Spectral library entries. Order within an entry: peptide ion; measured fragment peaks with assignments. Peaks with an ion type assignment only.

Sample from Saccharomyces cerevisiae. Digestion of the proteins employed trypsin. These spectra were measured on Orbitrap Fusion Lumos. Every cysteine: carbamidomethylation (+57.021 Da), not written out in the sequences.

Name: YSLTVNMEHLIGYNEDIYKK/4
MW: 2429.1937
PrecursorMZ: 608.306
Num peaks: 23
223.108 73 a2
233.092 14 b2-H2O
251.103 39 b2
275.208 17 y2
346.177 14 b3-H2O
438.271 17 y3
551.356 15 y4
655.997 28 y16+++
666.383 19 y5
689.679 32 y17+++
727.375 20 y18+++
727.708 34 y18+++ isotope
746.893 16 y12++
795.425 15 y6
876.935 17 y14++
877.437 21 y14++ isotope
909.468 22 y7
925.446 21 y15-NH3++
933.956 100 y15++
983.491 63 y16++
1034.015 82 y17++
1129.553 56 y9
1242.636 23 y10
ID confidence: secure, 99%

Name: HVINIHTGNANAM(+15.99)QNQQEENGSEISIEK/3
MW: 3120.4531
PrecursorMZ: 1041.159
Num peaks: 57
209.140 65 a2
237.135 83 b2
258.145 29 y2-H2O
276.155 38 y2
332.208 21 b3-H2O
350.219 18 b3
389.240 24 y3
464.262 20 b4
476.272 100 y4
493.762 12 b9++
529.281 15 b10++
577.346 39 b5
586.302 34 b11++
589.356 38 y5
621.821 56 b12++
686.410 13 a6
695.339 40 b13++
714.405 39 b6
718.398 20 y6
759.368 24 b14++
805.430 14 y7
815.452 19 b7
816.389 34 b15++
862.451 48 y8
871.905 19 b16-NH3++
880.418 48 b16++
935.936 17 b17-NH3++
944.447 38 b17++
976.494 54 y9
986.517 18 b9
1000.457 12 b18-NH3++
1008.969 29 b18++
1019.825 18 precursor-CH4SO+++
1020.159 39 precursor-CH4SO+++ isotope
1035.155 18 precursor-H2O+++
1035.484 83 precursor-NH3+++
1057.553 26 b10
1073.490 14 b19++
1105.536 61 y10
1171.595 34 b11
1216.567 14 y11-H2O
1234.579 81 y11
1242.633 39 b12
1258.551 12 b23-NH3++
1267.058 19 b23++
1315.089 12 b24-NH3++
1323.601 15 b24++
1344.624 14 y12-H2O
1345.614 32 y12-NH3
1362.637 50 y12
1389.668 23 b13
1434.661 16 y26-NH3++
1443.170 25 y26++
1473.671 22 y13-NH3
1490.694 26 y13
1517.725 15 b14
1604.737 32 y14
ID confidence: secure, 99%